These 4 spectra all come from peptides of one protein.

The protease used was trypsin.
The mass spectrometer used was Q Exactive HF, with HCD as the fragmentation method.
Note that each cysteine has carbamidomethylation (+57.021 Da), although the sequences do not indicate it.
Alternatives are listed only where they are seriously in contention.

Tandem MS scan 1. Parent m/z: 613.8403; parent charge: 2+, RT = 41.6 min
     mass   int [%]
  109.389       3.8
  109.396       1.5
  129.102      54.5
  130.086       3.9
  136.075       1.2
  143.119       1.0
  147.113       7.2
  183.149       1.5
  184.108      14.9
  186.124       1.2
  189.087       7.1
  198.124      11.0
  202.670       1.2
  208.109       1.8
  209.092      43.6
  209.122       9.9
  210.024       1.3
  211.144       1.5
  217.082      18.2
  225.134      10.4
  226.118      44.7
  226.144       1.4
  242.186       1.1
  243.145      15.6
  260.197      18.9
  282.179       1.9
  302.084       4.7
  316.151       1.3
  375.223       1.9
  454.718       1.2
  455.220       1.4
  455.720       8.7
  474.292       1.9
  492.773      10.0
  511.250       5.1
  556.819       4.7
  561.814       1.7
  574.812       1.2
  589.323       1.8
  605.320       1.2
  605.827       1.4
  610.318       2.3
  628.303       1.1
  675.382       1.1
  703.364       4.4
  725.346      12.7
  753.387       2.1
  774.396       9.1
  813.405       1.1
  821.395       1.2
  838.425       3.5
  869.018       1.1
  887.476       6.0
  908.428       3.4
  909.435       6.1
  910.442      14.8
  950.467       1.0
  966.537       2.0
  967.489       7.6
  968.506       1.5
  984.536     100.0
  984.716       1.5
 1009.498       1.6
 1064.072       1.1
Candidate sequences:
  NKPLANDVDLK (99%)
Fragment assignments: y1 147.113, y2 260.197, y3 375.223, y4 474.292, y5 589.323, y6 703.364, y7 774.396, y8 887.476, y9 984.536, y9 2+ 492.773, y10 2+ 556.819, b2 243.145, b7 753.387, b9 967.489, y1-H2O 129.102, y1-NH3 130.086, y2-H2O 242.186, y9-H2O 966.537, b2-H2O 225.134, b2-NH3 226.118, b9-NH3 950.467, parent-NH3 2+ 605.320, int PL-CO 183.149, int PL 211.144, int PLA 282.179, int PLAND 511.250, int PLANDV 610.318, parent-NH3 2+ M+1 605.827

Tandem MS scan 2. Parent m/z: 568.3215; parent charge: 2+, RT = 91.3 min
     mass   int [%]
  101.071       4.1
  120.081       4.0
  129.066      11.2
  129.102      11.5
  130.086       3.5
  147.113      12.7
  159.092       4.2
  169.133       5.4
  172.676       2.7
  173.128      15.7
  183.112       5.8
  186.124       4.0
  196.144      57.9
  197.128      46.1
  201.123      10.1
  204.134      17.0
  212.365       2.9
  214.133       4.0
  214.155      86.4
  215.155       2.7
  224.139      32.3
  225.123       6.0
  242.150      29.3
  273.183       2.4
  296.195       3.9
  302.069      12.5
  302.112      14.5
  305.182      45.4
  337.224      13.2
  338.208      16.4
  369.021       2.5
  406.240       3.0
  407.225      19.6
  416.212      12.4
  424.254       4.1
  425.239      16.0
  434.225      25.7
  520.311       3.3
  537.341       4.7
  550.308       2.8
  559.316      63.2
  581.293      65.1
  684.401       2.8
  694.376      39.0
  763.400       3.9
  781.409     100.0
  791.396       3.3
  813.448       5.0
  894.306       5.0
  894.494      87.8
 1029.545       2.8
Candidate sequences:
  QILSLFETGK (99%)
Fragment assignments: y1 147.113, y2 204.134, y3 305.182, y4 434.225, y5 581.293, y6 694.376, y7 781.409, y8 894.494, b2 242.150, y1-H2O 129.102, y1-NH3 130.086, y2-H2O 186.124, y4-H2O 416.212, y7-H2O 763.400, b2-H2O 224.139, b2-NH3 225.123, b3-H2O 337.224, b3-NH3 338.208, b4-H2O 424.254, b4-NH3 425.239, b5-H2O 537.341, b7-H2O 813.448, a1 101.071, a2 214.155, parent-H2O 2+ 559.316, int LS-CO 173.128, int LS-H2O 183.112, int LS 201.123, F immonium 120.081

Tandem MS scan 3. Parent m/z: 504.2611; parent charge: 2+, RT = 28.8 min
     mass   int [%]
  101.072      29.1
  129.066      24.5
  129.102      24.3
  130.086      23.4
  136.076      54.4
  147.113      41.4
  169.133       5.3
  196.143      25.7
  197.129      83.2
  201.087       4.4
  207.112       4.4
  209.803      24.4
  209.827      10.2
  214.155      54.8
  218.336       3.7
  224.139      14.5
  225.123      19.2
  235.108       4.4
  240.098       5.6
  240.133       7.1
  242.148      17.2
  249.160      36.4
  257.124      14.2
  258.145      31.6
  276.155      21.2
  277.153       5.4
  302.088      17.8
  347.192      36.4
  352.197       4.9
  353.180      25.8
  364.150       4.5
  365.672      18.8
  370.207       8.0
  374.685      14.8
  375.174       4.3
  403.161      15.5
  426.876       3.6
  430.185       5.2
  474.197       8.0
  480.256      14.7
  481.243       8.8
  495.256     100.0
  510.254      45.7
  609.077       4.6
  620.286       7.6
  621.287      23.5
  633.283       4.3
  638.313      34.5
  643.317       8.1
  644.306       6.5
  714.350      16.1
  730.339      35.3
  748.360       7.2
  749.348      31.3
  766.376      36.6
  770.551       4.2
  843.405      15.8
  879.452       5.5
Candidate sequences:
  QIQQYAEK (99%)
Fragment assignments: y1 147.113, y2 276.155, y3 347.192, y4 510.254, y5 638.313, y6 766.376, y7 879.452, b2 242.148, b3 370.207, y1-H2O 129.102, y1-NH3 130.086, y2-H2O 258.145, y5-NH3 621.287, y6-H2O 748.360, y6-NH3 749.348, y6-H2O 2+ 374.685, y6-NH3 2+ 375.174, b2-H2O 224.139, b2-NH3 225.123, b3-H2O 352.197, b3-NH3 353.180, b4-H2O 480.256, b4-NH3 481.243, b5-H2O 643.317, b5-NH3 644.306, b6-H2O 714.350, b7-H2O 843.405, a1 101.072, a2 214.155, parent-H2O 2+ 495.256, int AE 201.087, int YA-CO 207.112, int YA 235.108, int QQ 257.124, int YAE 364.150, Y immonium 136.076

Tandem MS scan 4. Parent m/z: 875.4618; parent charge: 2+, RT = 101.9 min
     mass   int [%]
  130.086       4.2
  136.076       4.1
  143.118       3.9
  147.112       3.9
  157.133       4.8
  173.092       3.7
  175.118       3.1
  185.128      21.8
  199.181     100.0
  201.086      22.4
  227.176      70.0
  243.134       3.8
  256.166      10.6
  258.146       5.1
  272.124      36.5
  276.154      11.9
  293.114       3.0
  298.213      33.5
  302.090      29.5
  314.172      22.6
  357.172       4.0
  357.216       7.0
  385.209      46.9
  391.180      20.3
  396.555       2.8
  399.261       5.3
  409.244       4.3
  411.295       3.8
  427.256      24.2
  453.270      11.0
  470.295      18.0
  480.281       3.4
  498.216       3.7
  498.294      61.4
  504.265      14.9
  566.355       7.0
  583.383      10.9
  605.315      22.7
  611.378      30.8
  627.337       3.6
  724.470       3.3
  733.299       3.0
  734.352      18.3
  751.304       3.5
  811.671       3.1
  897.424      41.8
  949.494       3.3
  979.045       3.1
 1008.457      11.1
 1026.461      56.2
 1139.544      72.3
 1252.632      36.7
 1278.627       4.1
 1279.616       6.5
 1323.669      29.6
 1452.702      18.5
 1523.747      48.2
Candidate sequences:
  IIAEALLEYETLDEK (99%)
Fragment assignments: y1 147.112, y2 276.154, y3 391.180, y4 504.265, y5 605.315, y6 734.352, y7 897.424, y8 1026.461, y9 1139.544, y10 1252.632, y11 1323.669, y12 1452.702, y13 1523.747, b2 227.176, b3 298.213, b4 427.256, b5 498.294, b6 611.378, b7 724.470, y1-NH3 130.086, y2-H2O 258.146, y8-H2O 1008.457, b4-H2O 409.244, b5-H2O 480.281, a2 199.181, a4 399.261, a5 470.295, a6 583.383, int IA-CO 157.133, int AE-CO 173.092, int IA 185.128, int AE 201.086, int LE 243.134, int AEA 272.124, int EY 293.114, int IAE 314.172, int IAEA 385.209, Y immonium 136.076

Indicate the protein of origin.
ATP-dependent zinc metalloprotease FtsH (ftsH, A0A3S6QMJ7, Liquorilactobacillus hordei).

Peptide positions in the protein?
QIQQYAEK (111-118), NKPLANDVDLK (373-383), IIAEALLEYETLDEK (606-620), QILSLFETGK (621-630).

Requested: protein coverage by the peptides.
6% (44 of 685 residues).